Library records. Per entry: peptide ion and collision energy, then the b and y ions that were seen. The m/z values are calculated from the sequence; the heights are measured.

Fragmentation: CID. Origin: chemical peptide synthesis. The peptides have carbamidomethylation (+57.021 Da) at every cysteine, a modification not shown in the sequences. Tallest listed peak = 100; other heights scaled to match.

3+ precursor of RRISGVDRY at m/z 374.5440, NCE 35
157.108 5 b2(2+)
182.081 11 y1
213.650 1 b3(2+)
227.108 3 y3(2+)
257.166 3 b4(2+)
276.642 8 y4(2+)
285.677 7 b5(2+)
305.153 5 y5(2+)
313.210 2 b2
335.211 20 b6(2+)
338.182 45 y2
348.669 6 y6(2+)
392.725 100 b7(2+)
405.211 1 y7(2+)
453.209 22 y3
470.775 38 b8(2+)
483.262 2 y8(2+)
513.326 2 b4
609.299 10 y5
669.415 3 b6
696.331 2 y6
784.442 1 b7
809.415 3 y7

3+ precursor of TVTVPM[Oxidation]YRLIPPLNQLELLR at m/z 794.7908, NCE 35
288.203 1 y2
302.171 2 b3
386.240 1 y6(2+)
401.239 4 b4
401.287 4 y3
443.261 1 y7(2+)
482.750 1 b8(2+)
498.292 1 b5
530.330 5 y4
539.292 13 b9(2+)
548.330 1 y9(2+)
595.834 20 b10(2+)
596.856 100 y10(2+)
643.414 1 y5
644.360 3 b11(2+)
645.328 1 b6
653.398 2 y11(2+)
692.886 1 b12(2+)
749.429 2 b13(2+)
771.472 1 y6
787.991 1 y13(2+)
806.450 1 b14(2+)
808.391 1 b7
869.522 1 y14(2+)
870.479 1 b15(2+)
885.515 2 y7
927.021 2 b16(2+)
943.040 1 y15(2+)
964.492 1 b8
998.599 1 y8
1041.101 8 y17(2+)
1048.085 1 b18(2+)
1077.576 6 b9
1095.652 6 y9
1190.660 41 b10
1192.705 66 y10
1287.713 1 b11
1305.789 1 y11
1384.766 1 b12
1418.873 1 y12
1497.850 1 b13
1574.974 1 y13

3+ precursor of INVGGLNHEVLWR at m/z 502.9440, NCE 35
175.119 1 y1
228.134 25 b2
237.645 1 y3(2+)
327.203 9 b3
351.700 1 y5(2+)
361.198 1 y2
384.224 1 b4
403.219 1 b8(2+)
420.230 1 y6(2+)
441.246 1 b5
467.741 2 b9(2+)
474.282 4 y3
477.251 4 y7(2+)
517.275 1 b10(2+)
533.793 4 y8(2+)
554.330 1 b6
562.304 19 y9(2+)
573.351 3 y4
590.815 74 y10(2+)
640.349 100 y11(2+)
668.373 1 b7
697.370 33 y12(2+)
805.432 1 b8
839.452 1 y6
953.495 1 y7
1033.542 1 b10
1180.622 1 y10

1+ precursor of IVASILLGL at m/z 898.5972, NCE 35
284.197 1 b3
371.229 2 b4
415.292 4 y4
484.313 20 b5
528.376 1 y5
597.397 50 b6
615.408 6 y6
686.445 36 y7
710.481 64 b7
767.503 100 b8
785.513 7 y8

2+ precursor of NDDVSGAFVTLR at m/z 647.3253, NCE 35
230.077 12 b2
288.203 3 y2
345.104 25 b3
382.227 1 y7(2+)
389.251 21 y3
425.743 1 y8(2+)
444.173 26 b4
475.277 1 y9(2+)
488.319 17 y4
531.205 11 b5
532.790 1 y10(2+)
588.226 2 b6
590.304 2 y11(2+)
635.388 27 y5
659.263 5 b7
706.425 8 y6
763.446 32 y7
806.332 8 b8
850.478 100 y8
905.400 12 b9
949.547 14 y9
1006.448 3 b10
1064.573 12 y10
1119.532 2 b11
1179.600 1 y11

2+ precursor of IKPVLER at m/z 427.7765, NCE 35
175.119 1 y1
242.186 26 b2
276.199 1 b5(2+)
304.162 1 y2
307.187 6 y5(2+)
339.239 1 b3
340.721 1 b6(2+)
371.235 3 y6(2+)
417.246 1 y3
438.307 1 b4
516.314 1 y4
551.392 1 b5
613.367 100 y5
680.434 1 b6
741.462 1 y6

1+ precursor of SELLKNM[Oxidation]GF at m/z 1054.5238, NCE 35
330.166 50 b3
370.143 2 y3
443.250 55 b4
484.186 22 y4
571.345 19 b5
612.281 97 y5
685.388 77 b6
725.365 64 y6
832.423 70 b7
838.449 100 y7
889.445 36 b8
967.492 1 y8